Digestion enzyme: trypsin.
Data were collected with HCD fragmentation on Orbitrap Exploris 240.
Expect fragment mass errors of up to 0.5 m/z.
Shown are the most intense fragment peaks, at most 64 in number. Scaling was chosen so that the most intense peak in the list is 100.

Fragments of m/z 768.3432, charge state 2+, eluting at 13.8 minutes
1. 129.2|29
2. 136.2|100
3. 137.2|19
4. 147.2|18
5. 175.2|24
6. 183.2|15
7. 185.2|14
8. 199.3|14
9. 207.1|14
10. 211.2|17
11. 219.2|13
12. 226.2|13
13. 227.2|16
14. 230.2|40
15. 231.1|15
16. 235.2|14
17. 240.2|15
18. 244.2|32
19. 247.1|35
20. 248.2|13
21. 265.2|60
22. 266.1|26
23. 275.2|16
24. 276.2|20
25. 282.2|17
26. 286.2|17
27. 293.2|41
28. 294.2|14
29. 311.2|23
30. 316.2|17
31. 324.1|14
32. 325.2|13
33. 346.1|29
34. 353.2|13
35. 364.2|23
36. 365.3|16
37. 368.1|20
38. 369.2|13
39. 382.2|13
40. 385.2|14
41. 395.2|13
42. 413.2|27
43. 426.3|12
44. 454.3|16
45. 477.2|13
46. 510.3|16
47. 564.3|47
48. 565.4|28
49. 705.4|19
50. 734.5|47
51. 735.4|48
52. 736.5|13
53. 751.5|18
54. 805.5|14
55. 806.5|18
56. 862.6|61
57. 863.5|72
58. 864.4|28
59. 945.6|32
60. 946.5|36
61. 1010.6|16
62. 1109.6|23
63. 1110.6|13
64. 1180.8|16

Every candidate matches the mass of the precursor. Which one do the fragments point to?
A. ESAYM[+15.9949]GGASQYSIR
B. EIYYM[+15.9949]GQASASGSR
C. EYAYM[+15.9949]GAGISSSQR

EYAYM[+15.9949]GAGISSSQR, listed as C. b and y ions matched: 1 for A, 5 for B and 9 for C.

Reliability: very strong
Annotated peaks: 175.2 -> y1 +R; 477.2 -> y4 +SSQ; 564.3 -> y5 +S; 734.5 -> y7 +GI; 805.5 -> y8 +A; 862.6 -> y9 +G; 293.2 -> b2 +EY; 364.2 -> b3 +A; 286.2 -> y2-NH3; 275.2 -> b2-H2O; 346.1 -> b3-H2O; 265.2 -> a2; 136.2 -> imm(Y)